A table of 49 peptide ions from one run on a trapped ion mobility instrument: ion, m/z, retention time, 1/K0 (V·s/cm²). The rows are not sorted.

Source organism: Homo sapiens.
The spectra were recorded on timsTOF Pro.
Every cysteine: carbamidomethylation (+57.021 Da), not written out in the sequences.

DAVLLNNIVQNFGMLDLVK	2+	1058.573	109.9	1.235
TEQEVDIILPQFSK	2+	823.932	75.3	1.070
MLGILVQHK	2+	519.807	41.4	0.889
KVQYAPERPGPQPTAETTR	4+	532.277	26.7	0.882
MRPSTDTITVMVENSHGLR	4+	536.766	53.7	0.862
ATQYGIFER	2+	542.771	43.4	0.883
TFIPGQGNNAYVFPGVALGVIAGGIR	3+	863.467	104.1	1.120
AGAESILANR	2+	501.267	34.4	0.824
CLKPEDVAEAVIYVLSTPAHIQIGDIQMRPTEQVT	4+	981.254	109.3	1.004
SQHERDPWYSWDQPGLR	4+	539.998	53.1	0.806
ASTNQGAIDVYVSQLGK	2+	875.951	61.5	1.100
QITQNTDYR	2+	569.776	20.9	0.880
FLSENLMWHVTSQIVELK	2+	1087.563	92.6	1.287
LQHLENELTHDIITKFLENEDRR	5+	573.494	74.6	0.830
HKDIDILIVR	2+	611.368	43.5	0.940
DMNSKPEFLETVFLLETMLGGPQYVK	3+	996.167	112.4	1.025
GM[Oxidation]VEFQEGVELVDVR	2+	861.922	68.7	1.092
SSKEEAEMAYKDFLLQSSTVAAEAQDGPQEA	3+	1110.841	77.2	1.119
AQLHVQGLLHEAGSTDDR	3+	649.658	42.2	0.922
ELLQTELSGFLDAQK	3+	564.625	85.0	0.845
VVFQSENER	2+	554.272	25.1	0.887
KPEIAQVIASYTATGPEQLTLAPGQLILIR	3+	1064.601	101.6	1.112
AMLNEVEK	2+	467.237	29.3	0.834
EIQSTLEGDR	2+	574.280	29.9	0.882
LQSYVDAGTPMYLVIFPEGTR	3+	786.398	96.0	1.015
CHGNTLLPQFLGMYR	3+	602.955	73.2	0.833
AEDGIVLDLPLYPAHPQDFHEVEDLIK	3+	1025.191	96.1	1.058
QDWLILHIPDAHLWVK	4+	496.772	90.1	0.832
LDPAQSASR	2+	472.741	18.1	0.821
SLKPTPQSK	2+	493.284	0.6	0.845
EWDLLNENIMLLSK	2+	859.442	97.6	1.103
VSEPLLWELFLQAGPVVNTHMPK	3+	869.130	105.3	1.032
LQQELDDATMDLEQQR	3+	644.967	56.5	0.932
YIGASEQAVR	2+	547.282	27.1	0.869
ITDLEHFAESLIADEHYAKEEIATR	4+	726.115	87.1	0.947
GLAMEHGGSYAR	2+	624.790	23.6	0.943
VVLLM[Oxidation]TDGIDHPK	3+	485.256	45.4	0.778
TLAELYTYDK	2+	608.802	50.7	0.925
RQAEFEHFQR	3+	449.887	21.4	0.774
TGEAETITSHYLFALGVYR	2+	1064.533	81.7	1.304
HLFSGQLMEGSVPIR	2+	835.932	61.1	1.094
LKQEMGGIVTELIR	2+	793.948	65.5	1.078
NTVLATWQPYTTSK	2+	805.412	58.2	1.036
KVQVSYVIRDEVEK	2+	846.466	38.0	1.100
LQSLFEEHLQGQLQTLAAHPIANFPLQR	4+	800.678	88.2	1.050
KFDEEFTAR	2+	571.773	30.9	0.884
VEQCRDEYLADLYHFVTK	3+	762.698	74.0	1.020
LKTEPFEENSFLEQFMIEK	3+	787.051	88.0	0.896
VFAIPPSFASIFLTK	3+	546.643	104.1	0.890